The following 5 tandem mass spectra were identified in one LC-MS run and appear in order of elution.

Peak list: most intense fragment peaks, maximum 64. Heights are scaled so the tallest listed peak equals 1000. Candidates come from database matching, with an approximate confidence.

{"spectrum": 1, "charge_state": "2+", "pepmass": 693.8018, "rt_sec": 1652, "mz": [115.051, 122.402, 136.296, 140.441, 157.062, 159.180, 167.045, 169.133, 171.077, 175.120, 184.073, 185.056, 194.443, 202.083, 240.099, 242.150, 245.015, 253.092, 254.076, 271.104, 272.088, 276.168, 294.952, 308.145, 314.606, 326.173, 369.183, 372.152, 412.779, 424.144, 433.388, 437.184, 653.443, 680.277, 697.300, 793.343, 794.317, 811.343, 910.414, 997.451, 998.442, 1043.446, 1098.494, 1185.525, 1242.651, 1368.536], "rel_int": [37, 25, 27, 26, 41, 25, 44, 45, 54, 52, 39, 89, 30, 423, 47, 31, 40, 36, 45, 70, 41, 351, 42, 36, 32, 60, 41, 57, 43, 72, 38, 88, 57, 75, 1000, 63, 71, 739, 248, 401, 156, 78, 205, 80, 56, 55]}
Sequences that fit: {"SNSTSVN[+0.9840]PYC[+57.0215]TR": "almost certain"}
Molecular formula: C55H87N17O23S; Precursor error: +0.7 ppm; Intensity explained: 53%; Cleavages seen: 7 of 11; Neutral mass: 1385.589 Da
Peak identities: 175.120 (y1), 184.073 (b2-H2O), 185.056 (b2-NH3), 202.083 (b2), 271.104 (b3-H2O), 272.088 (b3-NH3), 276.168 (y2), 372.152 (b4-H2O), 794.317 (y6-NH3), 811.343 (y6), 910.414 (y7), 997.451 (y8), 1098.494 (y9), 1185.525 (y10)

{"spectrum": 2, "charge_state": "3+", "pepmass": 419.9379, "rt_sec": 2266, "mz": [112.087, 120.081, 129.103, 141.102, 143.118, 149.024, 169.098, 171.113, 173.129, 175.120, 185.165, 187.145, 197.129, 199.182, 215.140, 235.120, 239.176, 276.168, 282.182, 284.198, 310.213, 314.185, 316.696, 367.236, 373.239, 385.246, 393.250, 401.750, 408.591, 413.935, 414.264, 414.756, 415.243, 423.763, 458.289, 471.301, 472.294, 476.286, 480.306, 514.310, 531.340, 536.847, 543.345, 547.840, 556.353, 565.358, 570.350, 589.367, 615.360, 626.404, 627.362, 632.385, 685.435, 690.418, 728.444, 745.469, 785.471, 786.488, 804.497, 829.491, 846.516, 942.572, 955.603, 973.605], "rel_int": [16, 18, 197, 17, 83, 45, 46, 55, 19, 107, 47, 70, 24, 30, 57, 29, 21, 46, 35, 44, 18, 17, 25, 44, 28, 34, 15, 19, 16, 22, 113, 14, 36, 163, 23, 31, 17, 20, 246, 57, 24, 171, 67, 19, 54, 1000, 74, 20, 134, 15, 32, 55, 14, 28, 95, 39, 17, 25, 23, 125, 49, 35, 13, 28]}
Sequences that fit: {"KGLLTLTVRTR": "almost certain"}
Molecular formula: C55H104N18O15; Precursor error: -0.8 ppm; Intensity explained: 76%; Cleavages seen: 9 of 10; Neutral mass: 1256.792 Da
Peak identities: 112.087 (immonium R-NH3), 141.102 (b3-H2O++), 143.118 (int(GL-CO)), 169.098 (b2-NH3), 171.113 (int(GL)), 175.120 (y1), 187.145 (int(LT-CO)), 197.129 (int(LT-H2O)), 215.140 (int(LT)), 276.168 (y2), 282.182 (b3-NH3), 284.198 (int(GLL)), 316.696 (y5++), 373.239 (y6++), 385.246 (int(GLLT)), 413.935 (prec-H2O+++), 414.264 (prec-NH3+++), 414.756 (y7-H2O++), 415.243 (y3-NH3), 423.763 (y7++), 471.301 (y8-H2O++), 480.306 (y8++), 514.310 (y4-NH3), 531.340 (y4), 536.847 (y9++), 556.353 (y10-H2O++), 565.358 (y10++), 615.360 (y5-NH3), 632.385 (y5), 728.444 (y6-NH3), 745.469 (y6), 829.491 (y7-NH3), 846.516 (y7), 942.572 (y8-NH3)

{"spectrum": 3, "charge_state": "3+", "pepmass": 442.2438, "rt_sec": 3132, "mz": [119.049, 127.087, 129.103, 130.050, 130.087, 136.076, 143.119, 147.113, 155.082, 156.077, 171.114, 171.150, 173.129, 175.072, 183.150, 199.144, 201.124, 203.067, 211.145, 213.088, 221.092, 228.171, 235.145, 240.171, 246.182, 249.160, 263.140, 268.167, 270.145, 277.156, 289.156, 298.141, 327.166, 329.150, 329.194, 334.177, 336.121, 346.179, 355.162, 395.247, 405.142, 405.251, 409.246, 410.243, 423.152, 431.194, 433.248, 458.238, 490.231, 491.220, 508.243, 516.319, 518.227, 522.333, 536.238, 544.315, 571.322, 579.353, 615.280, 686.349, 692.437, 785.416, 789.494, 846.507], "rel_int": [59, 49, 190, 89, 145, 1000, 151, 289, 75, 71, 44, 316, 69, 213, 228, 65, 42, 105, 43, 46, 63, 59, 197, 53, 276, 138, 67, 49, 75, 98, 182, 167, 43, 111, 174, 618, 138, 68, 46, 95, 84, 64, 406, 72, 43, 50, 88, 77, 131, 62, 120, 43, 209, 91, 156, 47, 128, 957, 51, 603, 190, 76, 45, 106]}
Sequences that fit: {"DSIYGPIGIYVK": "almost certain"}
Molecular formula: C63H97N13O18; Precursor error: +1.6 ppm; Intensity explained: 70%; Cleavages seen: 9 of 11; Neutral mass: 1323.710 Da
Peak identities: 127.087 (int(GP-CO)), 129.103 (y1-H2O), 130.087 (y1-NH3), 136.076 (immonium Y), 143.119 (int(IG-CO)), 147.113 (y1), 155.082 (int(GP)), 171.114 (int(IG)), 173.129 (int(SI-CO)), 175.072 (a2), 183.150 (int(PI-CO)), 201.124 (int(SI)), 203.067 (b2), 211.145 (int(PI)), 221.092 (int(YG)), 228.171 (y2-H2O), 235.145 (int(YV-CO)), 246.182 (y2), 249.160 (int(IY-CO)), 263.140 (int(YV)), 268.167 (int(GPI)), 277.156 (int(IY)), 298.141 (b3-H2O), 334.177 (int(IYG)), 395.247 (y7++), 409.246 (y3), 433.248 (int(GIYV)), 508.243 (a5), 518.227 (b5-H2O), 522.333 (y4), 536.238 (b5), 544.315 (int(PIGIY)), 579.353 (y5), 615.280 (b6-H2O), 692.437 (y6), 789.494 (y7), 846.507 (y8)

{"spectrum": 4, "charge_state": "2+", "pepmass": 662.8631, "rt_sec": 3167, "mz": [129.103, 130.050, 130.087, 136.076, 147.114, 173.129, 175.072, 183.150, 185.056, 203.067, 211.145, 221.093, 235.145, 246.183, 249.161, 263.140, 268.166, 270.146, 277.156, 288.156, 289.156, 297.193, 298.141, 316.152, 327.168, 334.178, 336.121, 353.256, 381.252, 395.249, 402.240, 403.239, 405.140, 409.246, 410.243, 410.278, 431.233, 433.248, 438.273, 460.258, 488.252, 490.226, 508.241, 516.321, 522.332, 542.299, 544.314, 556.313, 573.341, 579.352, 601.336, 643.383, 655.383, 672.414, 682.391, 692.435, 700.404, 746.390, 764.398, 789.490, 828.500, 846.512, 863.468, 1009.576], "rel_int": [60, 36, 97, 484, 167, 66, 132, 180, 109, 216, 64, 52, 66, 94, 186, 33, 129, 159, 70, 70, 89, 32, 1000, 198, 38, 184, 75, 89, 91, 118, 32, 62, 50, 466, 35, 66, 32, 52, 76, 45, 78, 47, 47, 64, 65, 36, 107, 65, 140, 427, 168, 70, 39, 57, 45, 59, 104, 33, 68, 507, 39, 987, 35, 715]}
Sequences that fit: {"DSIYGPIGIYVK": "almost certain"}
Molecular formula: C63H97N13O18; Precursor error: +3.2 ppm; Intensity explained: 78%; Cleavages seen: 10 of 11; Neutral mass: 1323.712 Da
Peak identities: 129.103 (y1-H2O), 130.087 (y1-NH3), 136.076 (immonium Y), 147.114 (y1), 175.072 (a2), 183.150 (int(PI-CO)), 185.056 (b2-H2O), 203.067 (b2), 211.145 (int(PI)), 221.093 (int(YG)), 235.145 (int(YV-CO)), 246.183 (y2), 249.161 (int(IY-CO)), 263.140 (int(YV)), 268.166 (int(GPI)), 277.156 (int(IY)), 288.156 (a3), 298.141 (b3-H2O), 316.152 (b3), 334.178 (int(IYG)), 381.252 (int(PIGI)), 395.249 (y7++), 409.246 (y3), 431.233 (int(IYGP)), 433.248 (int(GIYV)), 522.332 (y4), 544.314 (int(PIGIY)), 579.352 (y5), 643.383 (int(PIGIYV)), 692.435 (y6), 789.490 (y7), 846.512 (y8), 1009.576 (y9)

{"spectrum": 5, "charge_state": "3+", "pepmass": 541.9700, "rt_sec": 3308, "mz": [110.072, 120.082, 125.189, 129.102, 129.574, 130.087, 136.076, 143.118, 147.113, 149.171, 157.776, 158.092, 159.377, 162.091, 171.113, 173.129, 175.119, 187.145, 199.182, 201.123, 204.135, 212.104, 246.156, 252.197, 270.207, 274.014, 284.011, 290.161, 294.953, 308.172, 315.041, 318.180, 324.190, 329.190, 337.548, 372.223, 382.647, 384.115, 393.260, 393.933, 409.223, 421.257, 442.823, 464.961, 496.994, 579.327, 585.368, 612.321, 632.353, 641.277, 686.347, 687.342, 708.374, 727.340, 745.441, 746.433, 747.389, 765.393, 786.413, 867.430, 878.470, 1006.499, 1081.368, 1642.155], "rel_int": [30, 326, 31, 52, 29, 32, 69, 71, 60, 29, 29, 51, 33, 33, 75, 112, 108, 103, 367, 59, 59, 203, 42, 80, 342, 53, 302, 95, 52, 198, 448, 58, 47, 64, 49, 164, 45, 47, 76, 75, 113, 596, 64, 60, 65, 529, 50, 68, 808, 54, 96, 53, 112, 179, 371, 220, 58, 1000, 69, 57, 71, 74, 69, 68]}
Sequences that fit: {"HGLIPNLLGEGIYAR via the M+1 peak": "highly likely"}
Molecular formula: C74H119N21O20; Intensity explained: 51%; Cleavages seen: 10 of 14; Neutral mass: 1622.888 Da (M+1 peak)
Peak identities: 110.072 (immonium H), 136.076 (immonium Y), 143.118 (int(GL-CO)), 158.092 (y1-NH3), 171.113 (int(GL)), 175.119 (y1), 212.104 (int(PN)), 246.156 (y2), 290.161 (y5++), 308.172 (b3), 393.260 (a4), 409.223 (y3), 421.257 (b4), 579.327 (y5), 632.353 (b6), 708.374 (y6), 745.441 (b7), 747.389 (y7-H2O), 765.393 (y7), 878.470 (y8)

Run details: Source organism: Homo sapiens. Digestion was done with trypsin. Fragmentation method: HCD.